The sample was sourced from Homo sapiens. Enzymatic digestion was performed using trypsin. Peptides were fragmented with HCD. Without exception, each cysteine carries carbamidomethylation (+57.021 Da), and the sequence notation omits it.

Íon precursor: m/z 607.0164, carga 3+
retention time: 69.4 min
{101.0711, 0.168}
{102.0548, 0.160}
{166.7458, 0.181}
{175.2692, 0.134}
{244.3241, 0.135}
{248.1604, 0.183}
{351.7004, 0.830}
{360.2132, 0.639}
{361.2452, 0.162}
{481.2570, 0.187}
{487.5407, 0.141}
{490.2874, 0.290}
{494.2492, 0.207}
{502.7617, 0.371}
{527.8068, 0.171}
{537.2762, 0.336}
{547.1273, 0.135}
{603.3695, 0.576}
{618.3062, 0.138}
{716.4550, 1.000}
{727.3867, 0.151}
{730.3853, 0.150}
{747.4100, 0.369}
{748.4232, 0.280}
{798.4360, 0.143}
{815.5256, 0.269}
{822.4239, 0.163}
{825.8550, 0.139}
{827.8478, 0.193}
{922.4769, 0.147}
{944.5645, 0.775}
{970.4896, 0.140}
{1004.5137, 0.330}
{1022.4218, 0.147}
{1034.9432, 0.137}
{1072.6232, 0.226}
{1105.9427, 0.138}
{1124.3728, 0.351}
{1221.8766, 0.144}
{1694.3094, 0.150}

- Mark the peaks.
  y2 +TK (248.16) | y3 +L (361.25) | y4 +E (490.29) | y5 +I (603.37) | y6 +I (716.46) | y7 +V (815.53) | y8 +E (944.56) | y9 +Q (1072.62) | b4 (537.28) | b6 +PI (747.41) | b8 +QE (1004.51) | b8^2 (502.76) | y9-H2O^2 (527.81) | b6-NH3 (730.39) | b8-NH3^2 (494.25) | imm(Q) (101.07) | imm(E) (102.05)

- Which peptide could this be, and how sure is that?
  [Carbamyl]-DLHKPIQEVIIELTK [98%]

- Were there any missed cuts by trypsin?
  Zero missed sites.

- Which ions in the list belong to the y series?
  y2, y3, y4, y5, y6, y7, y8 and y9.